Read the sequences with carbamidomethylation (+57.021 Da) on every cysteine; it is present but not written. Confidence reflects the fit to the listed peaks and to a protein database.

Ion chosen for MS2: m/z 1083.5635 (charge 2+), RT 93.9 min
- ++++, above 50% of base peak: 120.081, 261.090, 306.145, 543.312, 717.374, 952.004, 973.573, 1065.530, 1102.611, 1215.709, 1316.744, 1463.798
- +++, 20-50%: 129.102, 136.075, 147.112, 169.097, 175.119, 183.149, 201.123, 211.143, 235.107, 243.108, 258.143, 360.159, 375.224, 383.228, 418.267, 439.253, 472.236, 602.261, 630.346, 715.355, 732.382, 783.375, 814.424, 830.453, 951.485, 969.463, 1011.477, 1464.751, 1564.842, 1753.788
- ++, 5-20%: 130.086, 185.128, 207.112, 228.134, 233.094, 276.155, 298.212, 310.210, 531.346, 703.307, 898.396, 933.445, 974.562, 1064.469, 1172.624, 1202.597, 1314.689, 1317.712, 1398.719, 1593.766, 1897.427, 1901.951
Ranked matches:
1. MEVNQTFTIEPMLTIGTIK | 99%
Modified residues: none
Chemical formula: C96H160N22O30S2
Calculated monoisotopic mass: 2165.1112 Da
Mass error: +0.6 ppm
Explained intensity: 37%
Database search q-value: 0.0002
Protein match: Methionine aminopeptidase (Mp_6g15210, A0AAF6BS89)
Protein positions: 312-330
Species: Marchantia polymorpha
Measured neutral mass: 2165.112 Da
Residues the ladder does not order: M1-E2, N4-Q5, P11-T14, G16-I18
Ion assignments: Imm-F = 120.081, y1-H2O = 129.102, y1-NH3 = 130.086, y1 = 147.112, a2 = 233.094, b2 = 261.090, b3 = 360.159, y4 = 418.267, y5 = 531.346, b5 = 602.261, b6 = 703.307, y9 = 973.573, y10 = 1102.611, y11 = 1215.709, y12 = 1316.744, y13 = 1463.798, y14 = 1564.842

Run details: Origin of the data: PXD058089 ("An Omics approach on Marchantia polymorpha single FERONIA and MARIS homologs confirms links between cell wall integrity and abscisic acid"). Organism(s): Marchantia polymorpha. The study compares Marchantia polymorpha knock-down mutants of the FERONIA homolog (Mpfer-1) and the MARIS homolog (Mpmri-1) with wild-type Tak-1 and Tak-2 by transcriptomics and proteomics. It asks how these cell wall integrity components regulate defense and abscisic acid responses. Digest: trypsin. MS/MS on Q Exactive Plus, fragmentation by HCD.